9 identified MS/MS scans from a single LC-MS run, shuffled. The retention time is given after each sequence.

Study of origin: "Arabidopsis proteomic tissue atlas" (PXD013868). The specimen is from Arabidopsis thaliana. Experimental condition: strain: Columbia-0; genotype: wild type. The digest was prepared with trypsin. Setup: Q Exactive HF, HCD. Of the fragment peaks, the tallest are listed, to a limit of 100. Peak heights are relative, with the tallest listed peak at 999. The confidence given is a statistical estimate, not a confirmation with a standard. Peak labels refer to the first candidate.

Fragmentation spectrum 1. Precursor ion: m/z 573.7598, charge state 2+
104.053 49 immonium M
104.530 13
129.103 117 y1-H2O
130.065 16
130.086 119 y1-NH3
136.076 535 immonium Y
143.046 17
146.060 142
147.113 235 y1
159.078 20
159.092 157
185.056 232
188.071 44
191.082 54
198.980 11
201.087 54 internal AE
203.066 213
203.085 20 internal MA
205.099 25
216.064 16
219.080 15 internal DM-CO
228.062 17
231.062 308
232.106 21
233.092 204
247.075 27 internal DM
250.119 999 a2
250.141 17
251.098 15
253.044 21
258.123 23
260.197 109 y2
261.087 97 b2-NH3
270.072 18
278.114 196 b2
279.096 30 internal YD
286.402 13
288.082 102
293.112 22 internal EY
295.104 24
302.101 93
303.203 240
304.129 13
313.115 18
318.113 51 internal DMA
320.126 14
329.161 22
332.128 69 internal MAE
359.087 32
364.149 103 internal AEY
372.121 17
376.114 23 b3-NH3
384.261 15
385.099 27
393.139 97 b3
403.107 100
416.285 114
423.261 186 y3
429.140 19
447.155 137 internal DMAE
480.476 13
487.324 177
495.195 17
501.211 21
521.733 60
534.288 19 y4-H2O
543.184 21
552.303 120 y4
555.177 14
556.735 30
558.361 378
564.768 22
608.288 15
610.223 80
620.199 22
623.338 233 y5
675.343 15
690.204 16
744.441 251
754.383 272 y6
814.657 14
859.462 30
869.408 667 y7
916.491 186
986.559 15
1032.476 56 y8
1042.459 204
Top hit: NYDMAEYLK (99%)
Probable second peptide in the scan: DDGDWAAIGVK [z=2] - b2 231.06, b3 288.08, y3 303.20, b4 403.11, y4 416.29, y5 487.32, y6 558.36, y7 744.44, y8 859.46, y9 916.49
Recorded at 71.6 min

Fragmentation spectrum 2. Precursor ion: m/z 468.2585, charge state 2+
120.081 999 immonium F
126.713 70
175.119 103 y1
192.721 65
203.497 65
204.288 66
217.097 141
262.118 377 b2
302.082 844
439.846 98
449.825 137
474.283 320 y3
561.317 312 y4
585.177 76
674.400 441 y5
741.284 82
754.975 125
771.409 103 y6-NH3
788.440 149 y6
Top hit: FNLSWLR (99%)
Recorded at 94.9 min

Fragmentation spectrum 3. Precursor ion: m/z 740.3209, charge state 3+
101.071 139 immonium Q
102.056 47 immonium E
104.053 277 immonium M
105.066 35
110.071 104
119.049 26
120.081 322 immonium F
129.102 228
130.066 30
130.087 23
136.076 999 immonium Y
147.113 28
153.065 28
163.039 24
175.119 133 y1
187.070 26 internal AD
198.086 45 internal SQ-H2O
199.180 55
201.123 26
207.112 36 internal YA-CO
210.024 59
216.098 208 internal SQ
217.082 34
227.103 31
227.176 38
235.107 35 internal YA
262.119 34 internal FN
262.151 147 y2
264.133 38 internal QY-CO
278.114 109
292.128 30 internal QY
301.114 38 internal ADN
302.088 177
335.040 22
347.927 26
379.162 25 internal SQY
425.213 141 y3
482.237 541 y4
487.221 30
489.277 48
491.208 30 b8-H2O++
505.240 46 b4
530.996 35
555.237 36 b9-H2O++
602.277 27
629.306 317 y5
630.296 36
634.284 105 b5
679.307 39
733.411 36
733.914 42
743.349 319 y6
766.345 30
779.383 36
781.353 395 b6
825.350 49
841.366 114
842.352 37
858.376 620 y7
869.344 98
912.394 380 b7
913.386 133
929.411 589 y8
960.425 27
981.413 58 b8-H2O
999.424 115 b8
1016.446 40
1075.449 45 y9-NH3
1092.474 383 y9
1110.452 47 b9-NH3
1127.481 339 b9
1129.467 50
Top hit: KFNDEFMSQYADNFGYSR (99%)
Recorded at 83.7 min

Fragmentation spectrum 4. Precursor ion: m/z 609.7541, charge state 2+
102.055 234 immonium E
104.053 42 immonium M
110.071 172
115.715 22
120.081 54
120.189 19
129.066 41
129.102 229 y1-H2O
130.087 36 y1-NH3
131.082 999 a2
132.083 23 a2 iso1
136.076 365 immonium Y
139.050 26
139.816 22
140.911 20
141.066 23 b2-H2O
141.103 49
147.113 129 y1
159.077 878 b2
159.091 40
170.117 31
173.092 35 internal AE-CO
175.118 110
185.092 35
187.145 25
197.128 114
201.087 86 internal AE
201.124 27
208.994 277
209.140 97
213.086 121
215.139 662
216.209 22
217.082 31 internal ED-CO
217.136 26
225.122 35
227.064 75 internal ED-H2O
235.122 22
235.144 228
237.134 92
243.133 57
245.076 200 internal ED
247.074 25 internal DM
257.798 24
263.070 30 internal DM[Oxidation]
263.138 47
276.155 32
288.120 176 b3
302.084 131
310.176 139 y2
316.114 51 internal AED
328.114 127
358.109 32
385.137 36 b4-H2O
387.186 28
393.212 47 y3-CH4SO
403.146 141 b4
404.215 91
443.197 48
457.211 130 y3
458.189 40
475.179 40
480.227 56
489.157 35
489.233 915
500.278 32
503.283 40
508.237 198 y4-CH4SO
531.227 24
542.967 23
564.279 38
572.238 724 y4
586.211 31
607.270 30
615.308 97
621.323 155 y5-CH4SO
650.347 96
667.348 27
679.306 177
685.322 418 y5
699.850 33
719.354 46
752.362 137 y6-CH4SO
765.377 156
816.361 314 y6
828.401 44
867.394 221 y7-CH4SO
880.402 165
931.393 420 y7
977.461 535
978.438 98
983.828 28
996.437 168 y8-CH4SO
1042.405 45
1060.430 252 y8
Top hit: SAEDMIDM[Oxidation]YK (99%)
Probable second peptide in the scan: EIPDDFVQEK [z=2] - b2 243.13, y2 276.16, y3 404.22, y4 503.28, y5 650.35, y6 765.38, y7 880.40, y8 977.46
Recorded at 61.7 min

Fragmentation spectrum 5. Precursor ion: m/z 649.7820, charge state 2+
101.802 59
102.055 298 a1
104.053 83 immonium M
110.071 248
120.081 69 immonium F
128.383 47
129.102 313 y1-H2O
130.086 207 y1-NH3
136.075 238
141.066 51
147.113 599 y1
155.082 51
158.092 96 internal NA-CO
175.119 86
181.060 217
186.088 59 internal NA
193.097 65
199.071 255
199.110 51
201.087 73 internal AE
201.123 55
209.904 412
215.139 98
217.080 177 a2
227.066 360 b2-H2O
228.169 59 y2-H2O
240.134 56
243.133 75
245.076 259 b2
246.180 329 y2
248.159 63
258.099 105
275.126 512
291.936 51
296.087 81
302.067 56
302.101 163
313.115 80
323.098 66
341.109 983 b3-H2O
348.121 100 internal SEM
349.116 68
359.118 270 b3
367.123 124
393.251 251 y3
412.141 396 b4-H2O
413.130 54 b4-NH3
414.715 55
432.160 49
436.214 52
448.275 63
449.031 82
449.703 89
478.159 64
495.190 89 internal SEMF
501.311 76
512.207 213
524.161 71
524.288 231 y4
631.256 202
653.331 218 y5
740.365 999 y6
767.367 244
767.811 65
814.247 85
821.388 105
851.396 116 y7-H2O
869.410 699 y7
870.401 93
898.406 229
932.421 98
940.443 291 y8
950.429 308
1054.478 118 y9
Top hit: EDNAESEMFVK (99%)
Recorded at 56.3 min

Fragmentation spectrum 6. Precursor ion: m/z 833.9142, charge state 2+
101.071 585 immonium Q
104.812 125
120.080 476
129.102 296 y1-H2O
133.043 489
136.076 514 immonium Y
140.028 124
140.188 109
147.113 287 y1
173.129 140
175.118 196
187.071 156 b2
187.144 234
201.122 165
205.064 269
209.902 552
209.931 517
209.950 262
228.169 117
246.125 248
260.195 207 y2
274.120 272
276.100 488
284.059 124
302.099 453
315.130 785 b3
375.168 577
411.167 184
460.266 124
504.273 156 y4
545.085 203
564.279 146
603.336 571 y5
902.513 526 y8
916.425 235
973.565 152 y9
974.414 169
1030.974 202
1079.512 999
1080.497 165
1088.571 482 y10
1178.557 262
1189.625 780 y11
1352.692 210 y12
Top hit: ADQYTDASLVVDELK (99%)
Recorded at 85.7 min

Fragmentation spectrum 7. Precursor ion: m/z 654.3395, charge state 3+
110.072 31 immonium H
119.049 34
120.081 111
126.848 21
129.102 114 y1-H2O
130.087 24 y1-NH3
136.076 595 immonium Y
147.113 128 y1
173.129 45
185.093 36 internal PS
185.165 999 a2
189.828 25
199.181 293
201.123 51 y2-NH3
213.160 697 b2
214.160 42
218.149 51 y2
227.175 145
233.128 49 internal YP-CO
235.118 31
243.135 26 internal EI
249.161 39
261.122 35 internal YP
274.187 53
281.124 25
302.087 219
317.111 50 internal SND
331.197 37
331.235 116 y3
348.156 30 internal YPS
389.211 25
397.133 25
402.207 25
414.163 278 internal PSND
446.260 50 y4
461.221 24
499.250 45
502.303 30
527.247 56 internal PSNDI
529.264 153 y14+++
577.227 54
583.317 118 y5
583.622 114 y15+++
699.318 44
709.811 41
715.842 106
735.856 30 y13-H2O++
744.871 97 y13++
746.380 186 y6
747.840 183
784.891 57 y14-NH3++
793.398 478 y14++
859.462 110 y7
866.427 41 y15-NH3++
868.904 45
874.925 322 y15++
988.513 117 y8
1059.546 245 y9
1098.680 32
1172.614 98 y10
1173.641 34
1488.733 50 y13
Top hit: VIYPSNDIAEIYHDLAK (99%)
Recorded at 100.7 min

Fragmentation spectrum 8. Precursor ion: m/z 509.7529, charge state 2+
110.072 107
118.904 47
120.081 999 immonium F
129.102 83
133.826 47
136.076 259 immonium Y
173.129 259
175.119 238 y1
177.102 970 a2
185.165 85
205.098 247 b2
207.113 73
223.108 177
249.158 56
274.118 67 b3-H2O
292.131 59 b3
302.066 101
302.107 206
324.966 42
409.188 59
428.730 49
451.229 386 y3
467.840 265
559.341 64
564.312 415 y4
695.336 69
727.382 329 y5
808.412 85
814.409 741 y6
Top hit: GFSYLFER (99%)
Recorded at 82.7 min

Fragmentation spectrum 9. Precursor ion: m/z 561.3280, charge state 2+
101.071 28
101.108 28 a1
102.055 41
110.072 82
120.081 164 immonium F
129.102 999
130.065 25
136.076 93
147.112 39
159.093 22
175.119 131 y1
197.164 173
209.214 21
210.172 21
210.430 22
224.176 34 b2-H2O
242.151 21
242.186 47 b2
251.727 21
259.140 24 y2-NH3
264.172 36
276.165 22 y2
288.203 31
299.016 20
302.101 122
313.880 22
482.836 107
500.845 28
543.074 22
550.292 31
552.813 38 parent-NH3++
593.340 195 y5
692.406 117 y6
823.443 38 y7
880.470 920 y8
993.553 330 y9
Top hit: KIGMVGLFTR (99%)
Recorded at 75.3 min